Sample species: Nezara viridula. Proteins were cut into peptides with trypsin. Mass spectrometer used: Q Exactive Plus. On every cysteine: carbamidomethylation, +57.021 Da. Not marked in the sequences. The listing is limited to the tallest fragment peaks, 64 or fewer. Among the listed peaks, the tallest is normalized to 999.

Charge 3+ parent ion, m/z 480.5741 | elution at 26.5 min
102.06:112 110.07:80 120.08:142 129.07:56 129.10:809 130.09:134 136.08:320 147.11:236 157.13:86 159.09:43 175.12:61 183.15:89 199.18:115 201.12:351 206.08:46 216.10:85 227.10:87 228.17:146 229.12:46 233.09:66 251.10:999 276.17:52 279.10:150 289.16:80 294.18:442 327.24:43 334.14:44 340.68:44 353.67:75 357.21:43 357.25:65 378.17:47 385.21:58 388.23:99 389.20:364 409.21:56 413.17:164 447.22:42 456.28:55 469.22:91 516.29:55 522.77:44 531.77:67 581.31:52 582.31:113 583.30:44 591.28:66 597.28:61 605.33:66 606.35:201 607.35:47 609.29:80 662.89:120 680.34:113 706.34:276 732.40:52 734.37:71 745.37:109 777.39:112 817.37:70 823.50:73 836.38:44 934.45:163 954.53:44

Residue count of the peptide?
12 residues in total.

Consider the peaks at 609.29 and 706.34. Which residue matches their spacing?
The two peaks differ by 97.05; this matches proline (P), residue mass 97.05.

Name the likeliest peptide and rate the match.
1. DYVKVEPEADFK: 99%

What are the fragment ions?
102.06: immonium E, 120.08: immonium F, 129.10: y1-H2O, 130.09: y1-NH3, 136.08: immonium Y, 147.11: y1, 201.12: int. VE-CO, 227.10: int. EP, 228.17: int. VK, 229.12: int. VE, 251.10: a2, 276.17: y2-H2O, 279.10: b2, 294.18: y2, 327.24: int. VKV, 334.14: int. ADF, 353.67: y6^2, 357.21: int. KVE, 378.17: b3, 409.21: y3, 413.17: int. PEAD, 456.28: int. VKVE, 522.77: y9-H2O^2, 531.77: y9^2, 581.31: y10^2, 591.28: y5-H2O, 605.33: b5, 609.29: y5, 706.34: y6, 734.37: b6, 817.37: y7-H2O, 934.45: y8

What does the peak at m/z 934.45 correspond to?
The peak at m/z 934.45 is the ion y8, which here means the last 8 residues (VEPEADFK), charge 1+.

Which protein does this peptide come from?
Uncharacterized protein (NEZAVI_LOCUS6972, A0A9P0H7W1), residues 56 to 67.

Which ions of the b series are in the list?
b2, b3, b5 and b6.